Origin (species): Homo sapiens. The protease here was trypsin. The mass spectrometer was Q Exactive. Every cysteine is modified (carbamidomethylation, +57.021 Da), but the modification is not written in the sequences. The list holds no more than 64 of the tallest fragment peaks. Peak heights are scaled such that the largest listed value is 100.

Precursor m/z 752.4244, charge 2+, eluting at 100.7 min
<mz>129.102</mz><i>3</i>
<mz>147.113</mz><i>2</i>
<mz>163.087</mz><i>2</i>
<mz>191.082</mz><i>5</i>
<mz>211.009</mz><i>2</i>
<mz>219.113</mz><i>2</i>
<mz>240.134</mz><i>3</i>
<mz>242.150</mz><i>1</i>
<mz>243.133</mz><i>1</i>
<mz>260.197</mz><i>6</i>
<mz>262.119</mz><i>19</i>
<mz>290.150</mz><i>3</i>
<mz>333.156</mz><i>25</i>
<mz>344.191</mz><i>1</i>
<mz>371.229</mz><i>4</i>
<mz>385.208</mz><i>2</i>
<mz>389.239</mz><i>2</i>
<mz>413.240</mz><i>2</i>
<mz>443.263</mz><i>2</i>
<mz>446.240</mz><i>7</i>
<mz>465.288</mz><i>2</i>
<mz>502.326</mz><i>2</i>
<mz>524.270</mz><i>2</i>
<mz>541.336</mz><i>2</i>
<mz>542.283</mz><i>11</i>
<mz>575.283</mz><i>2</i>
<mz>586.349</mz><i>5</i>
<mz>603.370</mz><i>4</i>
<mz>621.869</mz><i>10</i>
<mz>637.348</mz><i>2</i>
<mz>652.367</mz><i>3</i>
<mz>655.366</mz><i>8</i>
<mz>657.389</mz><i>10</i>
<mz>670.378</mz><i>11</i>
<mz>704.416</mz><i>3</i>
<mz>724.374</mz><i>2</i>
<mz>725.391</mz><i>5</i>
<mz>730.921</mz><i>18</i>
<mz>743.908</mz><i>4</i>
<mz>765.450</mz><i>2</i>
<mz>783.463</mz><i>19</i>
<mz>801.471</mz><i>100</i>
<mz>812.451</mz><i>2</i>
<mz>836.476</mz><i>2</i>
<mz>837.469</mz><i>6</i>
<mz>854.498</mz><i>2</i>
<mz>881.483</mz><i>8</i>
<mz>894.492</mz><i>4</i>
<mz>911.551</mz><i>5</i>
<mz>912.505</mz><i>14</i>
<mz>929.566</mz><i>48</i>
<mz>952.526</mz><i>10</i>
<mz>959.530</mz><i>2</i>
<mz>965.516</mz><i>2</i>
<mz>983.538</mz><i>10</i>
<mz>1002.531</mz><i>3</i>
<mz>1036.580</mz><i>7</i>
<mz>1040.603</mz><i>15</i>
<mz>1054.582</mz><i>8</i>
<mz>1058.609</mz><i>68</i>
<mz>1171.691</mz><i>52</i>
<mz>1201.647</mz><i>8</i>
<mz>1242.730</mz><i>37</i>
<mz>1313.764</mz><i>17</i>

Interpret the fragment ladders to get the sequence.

The uncharged mass of the precursor at m/z 752.4244 (2+) is 1502.834 Da.

y fragments, read from the C-terminus, starting with one water and one proton (19.018):
y1 147.113: +128.095 = K
y2 260.197: +113.084 = L/I
y3 389.239: +129.042 = E
y4 502.326: +113.087 = L/I
y5 603.370: +101.044 = T
y6 704.416: +101.046 = T
y7 801.471: +97.055 = P
y8 929.566: +128.095 = K
y9 1058.609: +129.043 = E
y10 1171.691: +113.082 = L/I
y11 1242.730: +71.039 = A
y12 1313.764: +71.034 = A
Delta (MH+ - last y): 190.08 = F with the terminal +43.01

b series, read from the N-terminus, beginning at a proton (1.007):
b1 191.082: +190.075 = F with the terminal +43.01
b2 262.119: +71.037 = A
b3 333.156: +71.037 = A
b4 446.240: +113.084 = L/I
b5 575.283: +129.043 = E
b? 1002.531: +427.248 = a gap of unknown composition

Result: [Carbamyl]-FAALEKPTTLELK, 1502.834 Da (calculated). The ladders do not distinguish L from I.

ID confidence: highly likely, 85%
Fragment ions: {"y1": 147.113, "y2": 260.197, "y3": 389.239, "y4": 502.326, "y5": 603.370, "y6": 704.416, "y7": 801.471, "y8": 929.566, "y8^2": 465.288, "y9": 1058.609, "y10": 1171.691, "y10^2": 586.349, "y11": 1242.730, "y11^2": 621.869, "y12": 1313.764, "y12^2": 657.389, "b1": 191.082, "b2": 262.119, "b3": 333.156, "b4": 446.240, "b5": 575.283, "b9": 1002.531, "y1-18": 129.102, "y3-18": 371.229, "y7-18": 783.463, "y8-18": 911.551, "y9-18": 1040.603, "a1": 163.087, "parent-17^2": 743.908, "internal LE": 243.133, "internal AALE": 385.208, "internal PTTL": 413.240, "internal PTTLE": 542.283, "internal PTTLEL": 655.366}